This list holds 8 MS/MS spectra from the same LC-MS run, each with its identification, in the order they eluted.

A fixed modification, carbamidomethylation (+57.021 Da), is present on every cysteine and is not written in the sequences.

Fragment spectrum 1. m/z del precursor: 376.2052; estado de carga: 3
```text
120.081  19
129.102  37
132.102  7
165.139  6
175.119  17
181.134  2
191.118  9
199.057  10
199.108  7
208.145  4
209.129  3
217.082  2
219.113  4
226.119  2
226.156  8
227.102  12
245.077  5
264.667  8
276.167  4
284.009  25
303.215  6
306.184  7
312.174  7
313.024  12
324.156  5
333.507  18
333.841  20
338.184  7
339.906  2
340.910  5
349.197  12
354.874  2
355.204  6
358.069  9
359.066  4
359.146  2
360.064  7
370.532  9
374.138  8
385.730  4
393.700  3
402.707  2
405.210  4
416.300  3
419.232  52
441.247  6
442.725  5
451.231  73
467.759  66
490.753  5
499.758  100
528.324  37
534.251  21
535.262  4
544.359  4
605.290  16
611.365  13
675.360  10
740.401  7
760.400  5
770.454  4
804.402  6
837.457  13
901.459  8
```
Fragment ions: 175.119 = y1 +R, 303.215 = y2 +K, 528.324 = y4 +PQ, 264.667 = y4^2, 675.360 = y5 +M[Oxidation], 338.184 = y5^2, 804.402 = y6 +E, 402.707 = y6^2, 901.459 = y7 +P, 451.231 = y7^2, 499.758 = y8^2 +P, 333.507 = y8^3, 226.156 = b2 +KP, 611.365 = y5-CH4SO, 740.401 = y6-CH4SO, 393.700 = y6-H2O^2, 837.457 = y7-CH4SO, 419.232 = y7-CH4SO^2, 467.759 = y8-CH4SO^2, 490.753 = y8-H2O^2, 208.145 = b2-H2O, 209.129 = b2-NH3, 306.184 = b3-NH3, 760.400 = b7-CH4SO, 354.874 = parent-CH4SO^3, 370.532 = parent-NH3^3, 324.156 = internal-PPE, 374.138 = internal-PEM[Oxidation], 333.841 = y8^3+i
Peptide: KPPEM[Oxidation]PQKR
Chance of being right: 99%
Monoisotopic mass: 1125.5965 Da; Backbone bonds with an ion: 7 of 8

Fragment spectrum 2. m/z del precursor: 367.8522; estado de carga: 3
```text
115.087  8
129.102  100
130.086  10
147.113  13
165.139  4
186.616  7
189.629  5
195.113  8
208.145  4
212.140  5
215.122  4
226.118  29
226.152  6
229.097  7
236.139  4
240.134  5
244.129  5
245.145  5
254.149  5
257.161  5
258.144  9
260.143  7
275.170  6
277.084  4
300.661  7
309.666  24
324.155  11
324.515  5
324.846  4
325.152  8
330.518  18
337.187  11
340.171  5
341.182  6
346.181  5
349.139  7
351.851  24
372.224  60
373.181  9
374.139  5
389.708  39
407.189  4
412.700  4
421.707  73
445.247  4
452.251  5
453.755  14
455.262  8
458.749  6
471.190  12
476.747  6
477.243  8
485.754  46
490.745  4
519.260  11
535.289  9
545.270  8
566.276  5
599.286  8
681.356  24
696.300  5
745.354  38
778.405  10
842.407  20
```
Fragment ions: 147.113 = y1 +K, 275.170 = y2 +Q, 372.224 = y3 +P, 186.616 = y3^2, 519.260 = y4 +M[Oxidation], 745.354 = y6 +PE, 373.181 = y6^2, 842.407 = y7 +P, 421.707 = y7^2, 485.754 = y8^2 +K, 260.143 = b2 +MK, 129.102 = y1-H2O, 130.086 = y1-NH3, 257.161 = y2-H2O, 258.144 = y2-NH3, 455.262 = y4-CH4SO, 681.356 = y6-CH4SO, 341.182 = y6-CH4SO^2, 778.405 = y7-CH4SO, 389.708 = y7-CH4SO^2, 412.700 = y7-H2O^2, 453.755 = y8-CH4SO^2, 476.747 = y8-H2O^2, 477.243 = y8-NH3^2, 340.171 = b3-NH3, 324.155 = internal-PPE, 374.139 = internal-PEM[Oxidation], 452.251 = internal-KPPE, 471.190 = internal-PPEM[Oxidation], 696.300 = internal-PPEM[Oxidation]PQ
Peptide: MKPPEM[Oxidation]PQK
Chance of being right: 99%
Monoisotopic mass: 1100.5358 Da; Backbone bonds with an ion: 7 of 8

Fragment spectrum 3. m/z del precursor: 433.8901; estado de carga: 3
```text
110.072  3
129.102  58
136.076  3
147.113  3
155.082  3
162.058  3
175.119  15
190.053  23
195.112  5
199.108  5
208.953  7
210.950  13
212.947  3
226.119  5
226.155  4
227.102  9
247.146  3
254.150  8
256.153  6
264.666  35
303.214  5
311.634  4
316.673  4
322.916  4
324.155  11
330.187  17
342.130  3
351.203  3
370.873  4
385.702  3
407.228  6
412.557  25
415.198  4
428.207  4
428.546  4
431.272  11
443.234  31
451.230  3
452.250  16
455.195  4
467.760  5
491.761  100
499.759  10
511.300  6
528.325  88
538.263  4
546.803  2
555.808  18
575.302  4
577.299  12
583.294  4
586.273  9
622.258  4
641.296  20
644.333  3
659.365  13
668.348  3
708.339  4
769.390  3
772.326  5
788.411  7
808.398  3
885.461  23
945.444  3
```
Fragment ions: 175.119 = y1 +R, 303.214 = y2 +K, 431.272 = y3 +Q, 528.325 = y4 +P, 264.666 = y4^2, 659.365 = y5 +M, 330.187 = y5^2, 788.411 = y6 +E, 885.461 = y7 +P, 443.234 = y7^2, 491.761 = y8^2 +P, 555.808 = y9^2 +K, 370.873 = y9^3, 190.053 = b1 +[Acetyl]-M[Oxidation], 415.198 = b3 +KP, 641.296 = b5 +PE, 511.300 = y4-NH3, 256.153 = y4-NH3^2, 385.702 = y6-H2O^2, 546.803 = y9-H2O^2, 254.150 = b2-CH4SO, 351.203 = b3-CH4SO, 577.299 = b5-CH4SO, 708.339 = b6-CH4SO, 162.058 = a1, 412.557 = parent-CH4SO^3, 195.112 = internal-PP, 199.108 = internal-PE-CO, 226.119 = internal-PQ, 226.155 = internal-KP, 227.102 = internal-PE, 324.155 = internal-PPE, 452.250 = internal-KPPE, 455.195 = internal-PPEM
Peptide: [Acetyl]-M[Oxidation]KPPEMPQKR
Chance of being right: 99%
Monoisotopic mass: 1298.6475 Da; Backbone bonds with an ion: 9 of 9

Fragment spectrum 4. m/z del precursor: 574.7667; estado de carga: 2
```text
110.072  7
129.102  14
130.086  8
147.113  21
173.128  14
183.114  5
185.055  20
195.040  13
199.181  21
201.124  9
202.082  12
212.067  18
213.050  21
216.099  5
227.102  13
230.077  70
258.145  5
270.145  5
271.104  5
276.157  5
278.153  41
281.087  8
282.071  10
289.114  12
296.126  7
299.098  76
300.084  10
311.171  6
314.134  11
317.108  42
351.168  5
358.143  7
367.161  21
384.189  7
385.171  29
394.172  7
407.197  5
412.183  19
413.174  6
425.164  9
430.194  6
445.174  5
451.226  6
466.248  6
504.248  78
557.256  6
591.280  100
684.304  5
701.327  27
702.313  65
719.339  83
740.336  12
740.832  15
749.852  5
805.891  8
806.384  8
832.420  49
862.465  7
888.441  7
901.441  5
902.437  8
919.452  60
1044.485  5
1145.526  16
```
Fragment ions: 147.113 = y1 +K, 278.153 = y2 +M, 407.197 = y3 +E, 504.248 = y4 +P, 591.280 = y5 +S, 719.339 = y6 +Q, 832.420 = y7 +L, 919.452 = y8 +S, 230.077 = b2 +DN, 317.108 = b3 +S, 430.194 = b4 +L, 129.102 = y1-H2O, 130.086 = y1-NH3, 701.327 = y6-H2O, 702.313 = y6-NH3, 351.168 = y6-H2O^2, 901.441 = y8-H2O, 451.226 = y8-H2O^2, 212.067 = b2-H2O, 213.050 = b2-NH3, 299.098 = b3-H2O, 300.084 = b3-NH3, 412.183 = b4-H2O, 202.082 = a2, 289.114 = a3, 173.128 = internal-SL-CO, 183.114 = internal-SL-H2O, 201.124 = internal-SL, 216.099 = internal-QS, 227.102 = internal-PE, 296.126 = internal-SPE-H2O, 314.134 = internal-SPE, 358.143 = internal-PEM, 445.174 = internal-SPEM
Peptide: DNSLQSPEMK
Chance of being right: 99%
Monoisotopic mass: 1147.5179 Da; Backbone bonds with an ion: 8 of 9

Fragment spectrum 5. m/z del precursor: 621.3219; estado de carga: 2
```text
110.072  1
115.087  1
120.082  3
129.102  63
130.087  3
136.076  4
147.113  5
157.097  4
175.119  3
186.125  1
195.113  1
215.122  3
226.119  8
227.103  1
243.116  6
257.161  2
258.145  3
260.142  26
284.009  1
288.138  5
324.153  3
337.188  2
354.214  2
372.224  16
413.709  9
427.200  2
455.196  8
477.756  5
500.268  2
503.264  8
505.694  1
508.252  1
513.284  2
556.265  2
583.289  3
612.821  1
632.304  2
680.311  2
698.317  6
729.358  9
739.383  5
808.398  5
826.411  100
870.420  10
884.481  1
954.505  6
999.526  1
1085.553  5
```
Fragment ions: 147.113 = y1 +K, 372.224 = y3 +PQ, 503.264 = y4 +M, 632.304 = y5 +E, 729.358 = y6 +P, 826.411 = y7 +P, 413.709 = y7^2, 954.505 = y8 +K, 477.756 = y8^2, 1085.553 = y9 +M, 157.097 = b2 +GV, 288.138 = b3 +M, 513.284 = b5 +KP, 739.383 = b7 +PE, 870.420 = b8 +M, 130.087 = y1-NH3, 257.161 = y2-H2O, 258.145 = y2-NH3, 354.214 = y3-H2O, 808.398 = y7-H2O, 427.200 = b8-NH3^2, 129.102 = a2, 260.142 = a3, 195.113 = internal-PP, 226.119 = internal-PQ, 227.103 = internal-PE, 324.153 = internal-PPE, 455.196 = internal-PPEM, 680.311 = internal-PPEMPQ
Peptide: GVMKPPEMPQK
Chance of being right: 99%
Monoisotopic mass: 1240.6308 Da; Backbone bonds with an ion: 8 of 10

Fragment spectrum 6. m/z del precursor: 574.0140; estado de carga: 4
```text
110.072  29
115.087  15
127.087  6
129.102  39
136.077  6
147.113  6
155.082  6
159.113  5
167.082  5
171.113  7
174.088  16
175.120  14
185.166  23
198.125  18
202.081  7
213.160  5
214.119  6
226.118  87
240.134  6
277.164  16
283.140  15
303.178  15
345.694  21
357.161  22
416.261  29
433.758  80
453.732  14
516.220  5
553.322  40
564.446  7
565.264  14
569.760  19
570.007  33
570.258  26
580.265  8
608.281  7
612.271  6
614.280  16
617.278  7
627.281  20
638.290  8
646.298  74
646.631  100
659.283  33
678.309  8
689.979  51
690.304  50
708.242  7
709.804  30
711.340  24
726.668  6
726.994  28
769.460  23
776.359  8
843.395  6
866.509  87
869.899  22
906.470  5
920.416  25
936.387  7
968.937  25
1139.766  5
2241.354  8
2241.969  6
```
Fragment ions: 175.120 = y1 +R, 303.178 = y2 +Q, 416.261 = y3 +L, 553.322 = y4 +H, 277.164 = y4^2, 345.694 = y5^2 +H, 453.732 = y7^2 +SE, 711.340 = y11^2, 869.899 = y14^2 +GME, 580.265 = y14^3, 920.416 = y15^2 +T, 968.937 = y16^2 +P, 646.298 = y16^3, 689.979 = y17^3 +M, 226.118 = b2 +PQ, 357.161 = b3 +M, 612.271 = b6 +PTG, 638.290 = y10-H2O^2, 198.125 = a2, 569.760 = parent-NH3^4, 110.072 = immonium H, 570.007 = parent-NH3^4+i, 570.258 = parent-NH3^4+2i, 646.631 = y16^3+i
Peptide: PQMPTGMEKEEESEHHLQR
Chance of being right: 99%
Monoisotopic mass: 2292.0263 Da; Backbone bonds with an ion: 12 of 18

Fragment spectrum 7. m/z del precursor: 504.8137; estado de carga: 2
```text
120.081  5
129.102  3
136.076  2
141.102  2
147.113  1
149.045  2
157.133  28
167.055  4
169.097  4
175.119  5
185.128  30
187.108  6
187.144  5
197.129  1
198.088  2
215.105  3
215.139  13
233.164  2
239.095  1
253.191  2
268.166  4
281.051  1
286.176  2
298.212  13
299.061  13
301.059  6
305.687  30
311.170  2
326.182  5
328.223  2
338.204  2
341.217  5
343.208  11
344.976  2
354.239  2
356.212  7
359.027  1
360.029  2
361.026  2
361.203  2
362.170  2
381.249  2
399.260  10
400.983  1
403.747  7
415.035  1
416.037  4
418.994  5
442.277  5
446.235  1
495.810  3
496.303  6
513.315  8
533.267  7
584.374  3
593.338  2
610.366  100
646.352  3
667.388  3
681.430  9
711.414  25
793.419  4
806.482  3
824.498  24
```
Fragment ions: 175.119 = y1 +R, 343.208 = y3 +PA, 442.277 = y4 +V, 513.315 = y5 +A, 610.366 = y6 +P, 305.687 = y6^2, 711.414 = y7 +T, 356.212 = y7^2, 824.498 = y8 +L, 185.128 = b2 +AI, 298.212 = b3 +L, 399.260 = b4 +T, 326.182 = y3-NH3, 593.338 = y6-NH3, 806.482 = y8-H2O, 403.747 = y8-H2O^2, 381.249 = b4-H2O, 157.133 = a2, 495.810 = parent-H2O^2, 141.102 = internal-PA-CO, 169.097 = internal-PA, 187.144 = internal-LT-CO, 197.129 = internal-VP, 215.139 = internal-LT, 268.166 = internal-PAV, 328.223 = internal-ILT
Peptide: AILTPAVPAR
Chance of being right: 99%
Monoisotopic mass: 1007.6128 Da; Backbone bonds with an ion: 7 of 9

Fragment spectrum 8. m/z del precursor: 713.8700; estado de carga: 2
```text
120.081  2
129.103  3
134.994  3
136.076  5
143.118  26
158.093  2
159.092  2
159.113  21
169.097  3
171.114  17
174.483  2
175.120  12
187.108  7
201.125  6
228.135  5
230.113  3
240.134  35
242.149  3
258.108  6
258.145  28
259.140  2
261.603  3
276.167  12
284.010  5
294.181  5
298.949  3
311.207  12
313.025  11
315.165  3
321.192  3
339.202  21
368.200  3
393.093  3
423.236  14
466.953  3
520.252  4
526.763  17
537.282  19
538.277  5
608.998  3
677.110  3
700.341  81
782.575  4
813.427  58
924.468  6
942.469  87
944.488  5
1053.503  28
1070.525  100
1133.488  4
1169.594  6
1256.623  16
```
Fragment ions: 175.120 = y1 +R, 276.167 = y2 +T, 423.236 = y3 +F, 537.282 = y4 +N, 700.341 = y5 +Y, 813.427 = y6 +I, 942.469 = y7 +E, 1070.525 = y8 +Q, 1169.594 = y9 +V, 1256.623 = y10 +S, 171.114 = b2 +GL, 258.145 = b3 +S, 158.093 = y1-NH3, 259.140 = y2-NH3, 520.252 = y4-NH3, 924.468 = y7-H2O, 1053.503 = y8-NH3, 526.763 = y8-H2O^2, 240.134 = b3-H2O, 339.202 = b4-H2O, 143.118 = a2, 159.113 = internal-SV-CO, 169.097 = internal-SV-H2O, 187.108 = internal-SV, 201.125 = internal-LS, 228.135 = internal-VQ, 230.113 = internal-QE-CO, 258.108 = internal-QE, 315.165 = internal-SVQ, 120.081 = immonium F, 136.076 = immonium Y
Peptide: GLSVQEIYNFTR
Chance of being right: 99%
Monoisotopic mass: 1425.7252 Da; Backbone bonds with an ion: 10 of 11

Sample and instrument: Biological source: Homo sapiens. Peptide fragmentation: HCD.